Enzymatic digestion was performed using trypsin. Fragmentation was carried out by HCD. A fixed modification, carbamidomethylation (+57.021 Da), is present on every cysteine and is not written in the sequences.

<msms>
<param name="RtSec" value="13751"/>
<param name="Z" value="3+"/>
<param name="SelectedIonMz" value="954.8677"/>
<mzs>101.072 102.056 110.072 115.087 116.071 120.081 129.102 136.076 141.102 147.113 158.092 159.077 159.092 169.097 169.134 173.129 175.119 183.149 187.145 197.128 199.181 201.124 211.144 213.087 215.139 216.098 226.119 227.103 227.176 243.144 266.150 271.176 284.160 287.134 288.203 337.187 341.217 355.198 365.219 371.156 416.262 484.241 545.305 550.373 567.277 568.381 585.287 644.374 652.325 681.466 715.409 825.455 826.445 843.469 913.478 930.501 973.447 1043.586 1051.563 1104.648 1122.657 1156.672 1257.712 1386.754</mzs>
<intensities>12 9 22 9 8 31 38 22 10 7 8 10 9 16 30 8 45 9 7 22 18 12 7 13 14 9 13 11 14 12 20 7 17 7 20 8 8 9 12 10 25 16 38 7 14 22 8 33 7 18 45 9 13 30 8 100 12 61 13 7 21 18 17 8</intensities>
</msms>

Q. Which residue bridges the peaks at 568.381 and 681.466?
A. Spacing 113.085 -> leucine or isoleucine (L/I), residue mass 113.084.

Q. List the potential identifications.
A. LLNKVLGSEPAPVSAETLLSQAVEQLR, confident, 99%

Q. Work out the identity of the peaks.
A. 101.072: imm Q, 102.056: imm E, 141.102: PA-CO internal, 158.092: y(1)-NH3, 159.077: SA internal, 169.097: PA internal, 169.134: PV-CO internal, 173.129: LS-CO internal, 175.119: y(1), 187.145: TL-CO internal, 197.128: PV internal, 199.181: a(2), 201.124: LS internal, 215.139: TL internal, 216.098: SQ internal, 227.103: EP internal, 227.176: b(2), 243.144: NK internal, 266.150: PAP internal, 271.176: y(2)-NH3, 284.160: PVS internal, 287.134: SQA internal, 288.203: y(2), 341.217: b(3), 355.198: APVS internal, 365.219: PAPV internal, 371.156: GSEP internal, 416.262: y(3), 484.241: PVSAE internal, 545.305: y(4), 550.373: b(5)-H2O, 568.381: b(5), 585.287: PVSAET internal, 644.374: y(5), 681.466: b(6), 715.409: y(6), 825.455: y(7)-H2O, 826.445: y(7)-NH3, 843.469: y(7), 913.478: y(8)-NH3, 930.501: y(8), 1043.586: y(9), 1104.648: b(11)-H2O, 1122.657: b(11), 1156.672: y(10), 1257.712: y(11), 1386.754: y(12)

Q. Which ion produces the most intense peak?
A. For m/z 930.501, the assignment is y(8): the last 8 residues (SQAVEQLR), charge 1+.

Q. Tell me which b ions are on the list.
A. b2, b3, b5, b6 and b11.

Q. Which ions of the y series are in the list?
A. y1, y2, y3, y4, y5, y6, y7, y8, y9, y10, y11 and y12.